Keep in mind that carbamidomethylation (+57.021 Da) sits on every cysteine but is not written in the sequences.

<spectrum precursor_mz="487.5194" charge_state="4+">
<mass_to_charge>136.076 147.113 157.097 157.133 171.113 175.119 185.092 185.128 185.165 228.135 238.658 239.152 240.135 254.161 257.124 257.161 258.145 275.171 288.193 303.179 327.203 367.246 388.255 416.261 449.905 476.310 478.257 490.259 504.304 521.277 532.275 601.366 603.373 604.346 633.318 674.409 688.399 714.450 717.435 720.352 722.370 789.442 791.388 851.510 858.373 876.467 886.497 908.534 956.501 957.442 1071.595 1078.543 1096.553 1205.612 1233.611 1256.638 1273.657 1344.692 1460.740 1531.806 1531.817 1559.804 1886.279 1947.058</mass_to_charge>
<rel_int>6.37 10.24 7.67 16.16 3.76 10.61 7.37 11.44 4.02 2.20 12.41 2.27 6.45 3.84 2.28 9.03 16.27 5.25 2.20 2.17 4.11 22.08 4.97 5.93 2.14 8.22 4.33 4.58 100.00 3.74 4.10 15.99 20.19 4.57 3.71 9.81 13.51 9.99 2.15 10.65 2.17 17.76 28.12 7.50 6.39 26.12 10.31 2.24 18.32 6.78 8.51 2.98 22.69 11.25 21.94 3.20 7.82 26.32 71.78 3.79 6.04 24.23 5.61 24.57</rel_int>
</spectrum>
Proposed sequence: RPIHVASDYGHLNVIQK [firm, 99%]
Mods: none | Chemical formula: C87H139N27O24 | Calculated mass: 1946.0486 Da | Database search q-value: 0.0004 | Source protein: Myotrophin (NEMVEDRAFT_v1g241764, A7RZH7)
Peaks accounted for:
  136.08 imm Y
  147.11 y1
  171.11 int VA
  175.12 b3-H2O++
  228.14 int LN
  254.16 b2
  257.16 y2-H2O
  258.15 y2-NH3
  275.17 y2
  327.20 int LNV
  367.25 b3
  388.26 y3
  476.31 a4
  504.30 b4
  601.37 y5
  603.37 b5
  674.41 b6
  714.45 y6
  851.51 y7
  876.47 b8
  908.53 y8
  1071.60 y9
  1078.54 b10-H2O
  1096.55 b10
  1205.61 a11
  1233.61 b11
  1273.66 y11
  1344.69 y12
  1460.74 b13
  1531.82 a14
  1559.80 b14
  1947.06 prec

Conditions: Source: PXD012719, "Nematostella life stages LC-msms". The sample material stems from Nematostella vectensis. The sample was digested using trypsin. The instrument in this experiment was Q Exactive. The peak lists were processed by MaxQuant, which moves fragments of known charge to their 1+ m/z.